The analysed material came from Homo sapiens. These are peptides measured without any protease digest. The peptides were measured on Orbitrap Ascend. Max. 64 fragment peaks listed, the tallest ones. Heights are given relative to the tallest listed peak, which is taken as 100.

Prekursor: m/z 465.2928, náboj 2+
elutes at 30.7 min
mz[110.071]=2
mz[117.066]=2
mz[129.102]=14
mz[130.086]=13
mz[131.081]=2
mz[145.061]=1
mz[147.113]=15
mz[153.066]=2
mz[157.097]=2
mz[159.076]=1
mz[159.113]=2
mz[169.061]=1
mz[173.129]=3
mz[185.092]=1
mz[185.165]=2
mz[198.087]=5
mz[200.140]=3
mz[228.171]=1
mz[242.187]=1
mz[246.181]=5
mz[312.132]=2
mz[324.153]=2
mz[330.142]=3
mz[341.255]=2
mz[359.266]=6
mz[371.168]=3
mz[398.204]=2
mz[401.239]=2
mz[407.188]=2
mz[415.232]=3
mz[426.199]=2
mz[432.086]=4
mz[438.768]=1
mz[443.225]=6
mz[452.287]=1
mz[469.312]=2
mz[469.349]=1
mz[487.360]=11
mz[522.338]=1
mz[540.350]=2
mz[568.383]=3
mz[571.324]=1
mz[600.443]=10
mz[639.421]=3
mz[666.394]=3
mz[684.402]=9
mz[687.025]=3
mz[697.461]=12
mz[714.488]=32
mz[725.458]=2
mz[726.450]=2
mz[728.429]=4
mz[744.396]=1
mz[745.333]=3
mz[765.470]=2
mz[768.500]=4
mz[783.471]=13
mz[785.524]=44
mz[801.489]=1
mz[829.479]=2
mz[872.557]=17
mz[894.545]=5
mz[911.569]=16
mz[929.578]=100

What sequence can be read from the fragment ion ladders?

The 2+ precursor ion, m/z 465.2928, has neutral mass 928.571 Da.

Starting from water plus a proton (19.018), the y series reads from the C-terminus:
y1 147.113: +128.095 = K
y2 246.181: +99.068 = V
y3 359.266: +113.085 = L/I
y4 487.360: +128.094 = K
y5 600.443: +113.083 = L/I
y6 714.488: +114.045 = N
y7 785.524: +71.036 = A
y8 872.557: +87.033 = S
Remaining mass between the last y ion and MH+: 57.02 = G

b series, read from the N-terminus, beginning at a proton (1.007):
b2 145.061: +144.054 = maybe G + S; order not shown
b4 330.142: +185.081 = maybe A + N, or G + Q; order not shown
b5 443.225: +113.083 = L/I
b6 571.324: +128.099 = K
b7 684.402: +113.078 = L/I
b8 783.471: +99.069 = V
Remaining mass between the last b ion and MH+ - H2O: 128.10 = K

For the matched peptide, GSANIKLVK, the calculated mass is 928.571 Da. These steps cannot tell L from I.

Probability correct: 99%
Ions assigned: 117.066 [a2]; 129.102 [y1-18]; 130.086 [y1-17]; 131.081 [internal-SA-28]; 145.061 [b2]; 147.113 [y1]; 159.076 [internal-SA]; 198.087 [b3-18]; 228.171 [y2-18]; 242.187 [internal-IK]; 246.181 [y2]; 312.132 [b4-18]; 330.142 [b4]; 341.255 [y3-18]; 359.266 [y3]; 415.232 [a5]; 426.199 [b5-17]; 443.225 [b5]; 469.312 [internal-NIKL]; 469.349 [y4-18]; 487.360 [y4]; 571.324 [b6]; 600.443 [y5]; 666.394 [b7-18]; 684.402 [b7]; 697.461 [y6-17]; 714.488 [y6]; 768.500 [y7-17]; 783.471 [b8]; 785.524 [y7]; 872.557 [y8]; 929.578 [prec]